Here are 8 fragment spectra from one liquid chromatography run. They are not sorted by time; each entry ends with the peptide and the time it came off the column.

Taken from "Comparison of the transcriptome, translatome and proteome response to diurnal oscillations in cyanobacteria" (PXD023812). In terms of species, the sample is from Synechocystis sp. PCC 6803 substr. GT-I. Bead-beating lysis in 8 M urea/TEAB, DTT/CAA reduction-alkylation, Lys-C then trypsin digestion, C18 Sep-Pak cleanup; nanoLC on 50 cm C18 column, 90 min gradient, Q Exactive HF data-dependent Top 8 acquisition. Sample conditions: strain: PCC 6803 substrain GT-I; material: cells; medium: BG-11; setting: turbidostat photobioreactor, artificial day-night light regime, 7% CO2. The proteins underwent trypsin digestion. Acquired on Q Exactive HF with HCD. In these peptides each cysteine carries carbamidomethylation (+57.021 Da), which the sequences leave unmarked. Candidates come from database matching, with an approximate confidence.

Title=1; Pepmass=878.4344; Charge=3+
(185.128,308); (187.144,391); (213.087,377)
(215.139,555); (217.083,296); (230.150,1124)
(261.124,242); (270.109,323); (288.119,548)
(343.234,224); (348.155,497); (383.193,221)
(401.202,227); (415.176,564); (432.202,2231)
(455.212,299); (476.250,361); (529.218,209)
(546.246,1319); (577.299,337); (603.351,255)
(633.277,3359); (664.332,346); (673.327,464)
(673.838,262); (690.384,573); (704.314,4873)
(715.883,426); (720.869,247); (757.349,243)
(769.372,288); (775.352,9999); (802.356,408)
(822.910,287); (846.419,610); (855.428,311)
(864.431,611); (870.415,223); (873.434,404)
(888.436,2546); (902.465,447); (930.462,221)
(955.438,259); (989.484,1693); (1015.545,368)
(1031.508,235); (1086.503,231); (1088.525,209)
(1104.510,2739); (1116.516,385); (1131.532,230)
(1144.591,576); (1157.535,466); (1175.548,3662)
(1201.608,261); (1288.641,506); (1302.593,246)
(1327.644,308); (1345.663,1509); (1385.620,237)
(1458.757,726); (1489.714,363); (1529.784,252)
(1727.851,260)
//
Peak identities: 775.352 = y7, 704.314 = y6, 1175.548 = y11, 633.277 = y5, 1104.510 = y10, 888.436 = y8, 432.202 = y3, 989.484 = y9, 1345.663 = b13, 546.246 = y4, 230.150 = int TK, 1458.757 = b14, 864.431 = b17-H2O++, 1144.591 = b10, 690.384 = b6, 415.176 = y3-NH3, 215.139 = b2, 288.119 = int ADT, 1288.641 = b12, 348.155 = int PYS, 1157.535 = y11-H2O, 902.465 = b8, 873.434 = b17++, 187.144 = a2, 213.087 = int PD, 1015.545 = b9, 1489.714 = y15, 476.250 = int KPYS, 664.332 = b13-H2O++, 270.109 = int ADT-H2O, 185.128 = int IA, 1327.644 = b13-H2O, 455.212 = int PDLE, 217.083 = int DT, 822.910 = b16++, 1201.608 = b11, 1727.851 = b17-H2O, 603.351 = b5, 1529.784 = b15, 720.869 = b14-H2O++, 261.124 = int PY, 1086.503 = y10-H2O, 401.202 = int IADT, 343.234 = b3, 529.218 = y4-NH3
Best hit: ITKPYSPDLEGSGIADTIAASNPCR
Confidence in the match: very strong
Elution time: 43.2 minutes

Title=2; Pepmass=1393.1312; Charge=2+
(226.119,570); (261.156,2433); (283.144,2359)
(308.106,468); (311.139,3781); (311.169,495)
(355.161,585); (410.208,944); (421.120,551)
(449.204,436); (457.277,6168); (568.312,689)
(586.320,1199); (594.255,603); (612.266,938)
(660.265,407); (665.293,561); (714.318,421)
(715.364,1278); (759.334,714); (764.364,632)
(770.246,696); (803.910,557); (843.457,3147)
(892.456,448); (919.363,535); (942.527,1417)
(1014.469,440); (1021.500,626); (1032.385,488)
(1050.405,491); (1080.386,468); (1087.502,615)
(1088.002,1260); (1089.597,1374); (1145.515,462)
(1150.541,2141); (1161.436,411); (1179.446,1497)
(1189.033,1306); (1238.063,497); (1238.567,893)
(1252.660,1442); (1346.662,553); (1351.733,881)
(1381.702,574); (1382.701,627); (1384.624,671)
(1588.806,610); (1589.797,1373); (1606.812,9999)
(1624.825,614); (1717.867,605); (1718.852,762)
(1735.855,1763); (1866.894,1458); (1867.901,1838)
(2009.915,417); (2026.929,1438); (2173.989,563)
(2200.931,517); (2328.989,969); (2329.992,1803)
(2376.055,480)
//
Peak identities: 1606.812 = y13, 457.277 = y4, 311.139 = b2, 843.457 = y7, 261.156 = y2, 283.144 = a2, 1867.901 = y15 M+1, 2329.992 = b18 M+1, 1735.855 = y14, 1179.446 = b9, 1866.894 = y15, 1252.660 = y10, 2026.929 = y16, 942.527 = y8, 1089.597 = y9, 1589.797 = y13-NH3, 715.364 = y6, 1088.002 = y17++ M+1, 586.320 = y5, 2328.989 = b18, 410.208 = b3, 612.266 = b5, 1238.567 = y20++ M+1, 759.334 = b6, 568.312 = y5-H2O, 1384.624 = precursor-NH3++, 764.364 = int PQEYFV, 1382.701 = y11 M+1, 1087.502 = y17++, 1588.806 = y13-H2O, 594.255 = b5-H2O, 355.161 = int EPQ, 1381.702 = y11, 226.119 = int PQ, 2173.989 = y17, 665.293 = int PQEYF, 803.910 = y13++, 421.120 = int CME, 919.363 = b7, 1238.063 = y20++, 311.169 = int PVN, 1050.405 = b8, 2376.055 = y19, 308.106 = int FC, 449.204 = int FVSD, 2009.915 = y16-NH3, 1161.436 = b9-H2O
Best hit: YFVSDFCMEPQEYFVKEEPVNK
Confidence in the match: very strong
Elution time: 52.6 minutes

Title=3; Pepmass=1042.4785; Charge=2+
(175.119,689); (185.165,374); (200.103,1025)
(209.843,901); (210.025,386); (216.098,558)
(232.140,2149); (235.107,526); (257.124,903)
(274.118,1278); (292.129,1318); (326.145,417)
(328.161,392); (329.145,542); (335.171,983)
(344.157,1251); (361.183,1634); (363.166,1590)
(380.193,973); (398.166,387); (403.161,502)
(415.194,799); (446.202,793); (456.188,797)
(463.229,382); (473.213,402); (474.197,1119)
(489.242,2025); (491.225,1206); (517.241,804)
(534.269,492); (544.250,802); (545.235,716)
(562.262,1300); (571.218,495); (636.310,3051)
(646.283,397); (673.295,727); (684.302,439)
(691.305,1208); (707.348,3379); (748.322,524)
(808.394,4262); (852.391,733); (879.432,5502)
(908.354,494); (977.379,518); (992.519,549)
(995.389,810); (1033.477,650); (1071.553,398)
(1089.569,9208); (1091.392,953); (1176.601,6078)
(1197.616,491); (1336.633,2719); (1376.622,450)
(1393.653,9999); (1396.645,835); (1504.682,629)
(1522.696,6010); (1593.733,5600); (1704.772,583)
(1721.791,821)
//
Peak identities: 1393.653 = y13, 1089.569 = y10, 1176.601 = y11, 1522.696 = y14, 1593.733 = y15, 879.432 = y8, 808.394 = y7, 707.348 = y6, 636.310 = y5, 1336.633 = y12, 232.140 = y2, 489.242 = y4, 361.183 = y3, 363.166 = b4, 292.129 = b3, 562.262 = b6, 274.118 = b3-H2O, 344.157 = y3-NH3, 691.305 = b7, 491.225 = b5, 474.197 = b5-NH3, 200.103 = int AQ, 335.171 = a4, 257.124 = int GAQ, 1721.791 = y16, 995.389 = b10, 544.250 = b6-H2O, 852.391 = y16-H2O++, 673.295 = b7-H2O, 545.235 = b6-NH3, 175.119 = y1, 1033.477 = precursor-H2O++, 1504.682 = y14-H2O, 1704.772 = y16-NH3, 216.098 = int SGA, 992.519 = y9, 329.145 = int QAE, 235.107 = b2, 748.322 = b8, 977.379 = b10-H2O, 908.354 = b9, 534.269 = a6, 1376.622 = y13-NH3, 473.213 = b5-H2O, 1071.553 = y10-H2O, 328.161 = int GAQA, 463.229 = a5
Best hit: FSGAQAEGCSPIATAFQEGR
Confidence in the match: very strong
Elution time: 43.6 minutes

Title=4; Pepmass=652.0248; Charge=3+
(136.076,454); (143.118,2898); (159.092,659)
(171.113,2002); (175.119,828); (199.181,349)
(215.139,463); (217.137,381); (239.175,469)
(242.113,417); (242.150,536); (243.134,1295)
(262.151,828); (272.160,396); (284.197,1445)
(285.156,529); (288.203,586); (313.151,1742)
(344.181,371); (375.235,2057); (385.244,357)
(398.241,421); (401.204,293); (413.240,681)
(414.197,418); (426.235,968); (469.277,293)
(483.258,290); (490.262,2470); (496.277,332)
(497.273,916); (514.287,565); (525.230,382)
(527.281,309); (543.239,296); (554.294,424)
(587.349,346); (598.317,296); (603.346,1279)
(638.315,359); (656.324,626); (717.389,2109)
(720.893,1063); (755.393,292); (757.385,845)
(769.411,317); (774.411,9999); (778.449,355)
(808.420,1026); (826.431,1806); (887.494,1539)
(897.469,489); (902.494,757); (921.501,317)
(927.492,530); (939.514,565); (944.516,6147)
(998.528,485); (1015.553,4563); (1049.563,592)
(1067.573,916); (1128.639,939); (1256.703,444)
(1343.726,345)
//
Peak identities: 774.411 = y7, 944.516 = y9, 1015.553 = y10, 143.118 = a2, 490.262 = y4, 717.389 = y6, 375.235 = y3, 171.113 = b2, 826.431 = b9, 313.151 = int PSGA, 887.494 = y8, 284.197 = b3, 243.134 = int LE, 603.346 = y5, 720.893 = y15++, 808.420 = b9-H2O, 426.235 = int PSGAI, 1128.639 = y11, 497.273 = int PSGAIA, 1067.573 = b12, 757.385 = y7-NH3, 175.119 = y1, 262.151 = y2, 413.240 = b4, 1049.563 = b12-H2O, 939.514 = b10, 514.287 = b5, 242.150 = int GAI, 927.492 = y9-NH3, 285.156 = int LGN, 998.528 = y10-NH3, 215.139 = int LE-CO, 1256.703 = y13, 398.241 = int LGNL, 242.113 = int PSG, 344.181 = int LET, 385.244 = a4, 1343.726 = y14, 496.277 = b5-H2O, 921.501 = b10-H2O, 755.393 = b8
Best hit: GLLETPSGAIAGLGNLDLSR
Confidence in the match: very strong
Elution time: 59.6 minutes

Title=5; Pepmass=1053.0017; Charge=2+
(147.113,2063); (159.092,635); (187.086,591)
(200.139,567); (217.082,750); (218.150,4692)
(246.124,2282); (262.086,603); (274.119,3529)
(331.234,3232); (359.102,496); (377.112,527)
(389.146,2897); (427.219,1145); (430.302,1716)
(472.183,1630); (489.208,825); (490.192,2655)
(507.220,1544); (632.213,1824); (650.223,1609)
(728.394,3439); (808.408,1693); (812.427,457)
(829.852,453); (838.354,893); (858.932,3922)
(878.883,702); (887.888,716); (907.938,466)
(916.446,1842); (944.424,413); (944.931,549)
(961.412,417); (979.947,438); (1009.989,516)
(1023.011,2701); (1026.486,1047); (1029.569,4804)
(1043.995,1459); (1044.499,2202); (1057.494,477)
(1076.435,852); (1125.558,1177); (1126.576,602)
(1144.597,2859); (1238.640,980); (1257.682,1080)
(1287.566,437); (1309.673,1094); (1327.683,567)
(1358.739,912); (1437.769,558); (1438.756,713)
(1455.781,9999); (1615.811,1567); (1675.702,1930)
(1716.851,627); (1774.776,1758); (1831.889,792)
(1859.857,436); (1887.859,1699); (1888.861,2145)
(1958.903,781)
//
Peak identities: 1455.781 = y14, 1029.569 = y10, 218.150 = y2, 858.932 = y16++, 274.119 = b2, 728.394 = y14++, 331.234 = y3, 389.146 = b3, 1144.597 = y11, 490.192 = b4, 246.124 = a2, 1044.499 = precursor-H2O++ M+1, 1888.861 = b17 M+1, 147.113 = y1, 1675.702 = b15, 916.446 = y17++, 632.213 = b5-H2O, 1774.776 = b16, 430.302 = y4, 1887.859 = b17, 808.408 = y15++, 472.183 = b4-H2O, 650.223 = b5, 1615.811 = y15, 1043.995 = precursor-H2O++, 427.219 = int PTID, 1257.682 = y12, 1358.739 = y13, 838.354 = b15++, 1076.435 = b9, 1831.889 = y17, 1958.903 = b18, 217.082 = int DT, 887.888 = b16++, 1438.756 = y14-NH3, 878.883 = b16-H2O++, 159.092 = W immonium, 1716.851 = y16, 262.086 = int TC, 1126.576 = y11-H2O, 200.139 = y2-H2O, 1437.769 = y14-H2O, 944.931 = b17++ M+1, 377.112 = int DTC, 359.102 = int DTC-H2O, 907.938 = y17-NH3++, 979.947 = b18++, 1859.857 = a17, 961.412 = b8, 944.424 = b17++
Best hit: SWDTCPTIDGGREAEVLAK
Confidence in the match: very strong
Elution time: 38.8 minutes

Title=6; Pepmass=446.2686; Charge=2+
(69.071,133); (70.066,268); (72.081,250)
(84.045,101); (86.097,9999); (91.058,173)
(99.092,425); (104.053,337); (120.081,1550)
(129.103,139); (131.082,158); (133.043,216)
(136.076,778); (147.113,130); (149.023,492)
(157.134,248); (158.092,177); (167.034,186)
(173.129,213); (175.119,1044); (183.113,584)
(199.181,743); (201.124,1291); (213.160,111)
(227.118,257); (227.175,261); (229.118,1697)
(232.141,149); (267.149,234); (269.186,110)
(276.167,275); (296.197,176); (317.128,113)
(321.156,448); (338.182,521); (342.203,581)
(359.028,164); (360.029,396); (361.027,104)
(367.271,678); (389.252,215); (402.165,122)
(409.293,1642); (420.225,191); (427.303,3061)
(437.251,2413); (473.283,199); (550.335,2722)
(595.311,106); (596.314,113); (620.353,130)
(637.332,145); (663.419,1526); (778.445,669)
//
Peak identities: 86.097 = L/I immonium, 550.335 = y4, 437.251 = y3, 229.118 = b2, 663.419 = y5, 201.124 = a2, 175.119 = y1, 136.076 = Y immonium, 199.181 = int II-CO, 778.445 = y6, 342.203 = b3, 338.182 = y2, 321.156 = y2-NH3, 227.175 = int II, 72.081 = V immonium, 420.225 = y3-NH3, 158.092 = y1-NH3, 213.160 = int IV
Best hit: LDIIVYR
Confidence in the match: very strong
Elution time: 42.9 minutes

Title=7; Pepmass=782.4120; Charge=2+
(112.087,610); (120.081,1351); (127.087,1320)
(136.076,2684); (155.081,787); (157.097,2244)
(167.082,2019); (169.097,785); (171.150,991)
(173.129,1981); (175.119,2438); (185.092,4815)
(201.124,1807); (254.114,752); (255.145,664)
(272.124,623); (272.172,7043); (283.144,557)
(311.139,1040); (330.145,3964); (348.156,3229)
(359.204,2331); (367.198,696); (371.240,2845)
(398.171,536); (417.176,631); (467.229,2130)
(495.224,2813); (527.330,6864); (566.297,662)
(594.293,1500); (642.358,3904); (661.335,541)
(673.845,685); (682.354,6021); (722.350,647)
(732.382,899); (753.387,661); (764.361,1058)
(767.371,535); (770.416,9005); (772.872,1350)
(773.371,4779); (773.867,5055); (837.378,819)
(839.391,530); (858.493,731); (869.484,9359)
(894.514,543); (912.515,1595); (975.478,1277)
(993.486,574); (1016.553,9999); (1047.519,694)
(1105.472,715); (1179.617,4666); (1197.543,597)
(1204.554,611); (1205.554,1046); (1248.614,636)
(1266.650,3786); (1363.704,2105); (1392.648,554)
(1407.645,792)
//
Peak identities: 1016.553 = y9, 869.484 = y8, 770.416 = y7, 272.172 = y2, 527.330 = y5, 682.354 = y12++, 185.092 = int SP, 1179.617 = y10, 330.145 = int PSY-H2O, 642.358 = y6, 1266.650 = y11, 348.156 = int PSY, 371.240 = y3, 495.224 = int PSYF, 136.076 = Y immonium, 175.119 = y1, 157.097 = int GV, 1363.704 = y12, 167.082 = int SP-H2O, 173.129 = a2, 201.124 = b2, 594.293 = int PSYFV, 120.081 = F immonium, 311.139 = int YF, 254.114 = int SPS-H2O, 367.198 = b4-H2O, 673.845 = y12-NH3++, 255.145 = y2-NH3, 753.387 = y7-NH3, 722.350 = int PSYFVQ, 272.124 = int SPS, 112.087 = R-NH3 immonium, 283.144 = int YF-CO, 398.171 = int SYF
Best hit: LSPSYFVQDGVVPR
Confidence in the match: very strong
Elution time: 47.3 minutes

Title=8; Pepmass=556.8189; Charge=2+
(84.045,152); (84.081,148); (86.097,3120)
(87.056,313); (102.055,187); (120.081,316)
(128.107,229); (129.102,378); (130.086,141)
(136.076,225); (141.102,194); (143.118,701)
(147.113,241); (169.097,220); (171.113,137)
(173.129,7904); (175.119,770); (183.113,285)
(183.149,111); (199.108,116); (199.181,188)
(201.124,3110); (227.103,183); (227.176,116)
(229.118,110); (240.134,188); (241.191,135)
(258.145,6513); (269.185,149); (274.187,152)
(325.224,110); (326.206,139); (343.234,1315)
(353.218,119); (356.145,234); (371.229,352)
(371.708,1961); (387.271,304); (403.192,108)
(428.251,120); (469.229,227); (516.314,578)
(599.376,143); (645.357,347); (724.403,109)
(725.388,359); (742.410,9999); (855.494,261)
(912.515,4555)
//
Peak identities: 742.410 = y6, 173.129 = a2, 258.145 = b3, 912.515 = y8, 86.097 = L/I immonium, 201.124 = b2, 371.708 = y6++, 343.234 = a4, 175.119 = y1, 143.118 = int IG-CO, 516.314 = y4, 725.388 = y6-NH3, 371.229 = b4, 645.357 = y5, 387.271 = y3, 183.113 = b2-H2O, 855.494 = y7, 356.145 = int PEE, 469.229 = int LPEE, 240.134 = b3-H2O, 102.055 = E immonium, 227.103 = int PE, 84.045 = E-H2O immonium, 274.187 = y2, 171.113 = int IG, 428.251 = y7++, 353.218 = b4-H2O, 199.108 = int PE-CO, 724.403 = y6-H2O
Best hit: SIGLPEEIVR
Confidence in the match: very strong
Elution time: 43.7 minutes